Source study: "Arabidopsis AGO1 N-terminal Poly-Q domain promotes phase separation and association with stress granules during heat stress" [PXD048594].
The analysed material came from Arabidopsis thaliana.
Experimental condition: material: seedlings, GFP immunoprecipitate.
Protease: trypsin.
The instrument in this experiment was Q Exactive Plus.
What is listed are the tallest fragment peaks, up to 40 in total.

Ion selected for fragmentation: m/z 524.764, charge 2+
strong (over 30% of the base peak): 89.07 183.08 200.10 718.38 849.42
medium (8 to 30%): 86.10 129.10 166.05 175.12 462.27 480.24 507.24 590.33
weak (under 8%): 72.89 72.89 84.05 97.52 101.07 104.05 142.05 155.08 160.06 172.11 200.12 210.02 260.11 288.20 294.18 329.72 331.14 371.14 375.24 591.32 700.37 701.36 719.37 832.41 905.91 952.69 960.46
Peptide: AQMQQSSLR, probability 99%
Mods: none
Calculated mass: 1047.5131 Da
Cleavages seen: 7 of 8
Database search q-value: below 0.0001
Stretches of unproven order: A1-Q2
Marked peaks:
- imm(Q-NH3), 84.05
- imm(L/I), 86.10
- imm(Q), 101.07
- imm(M), 104.05
- a2, 172.11
- y1, 175.12
- b2-NH3, 183.08
- b2, 200.10
- QM internal, 260.11
- y2, 288.20
- b3, 331.14
- y3, 375.24
- y4, 462.27
- y8-H2O++, 480.24
- y5, 590.33
- y6-NH3, 701.36
- y6, 718.38
- y7-NH3, 832.41
- y7, 849.42
- y8-NH3, 960.46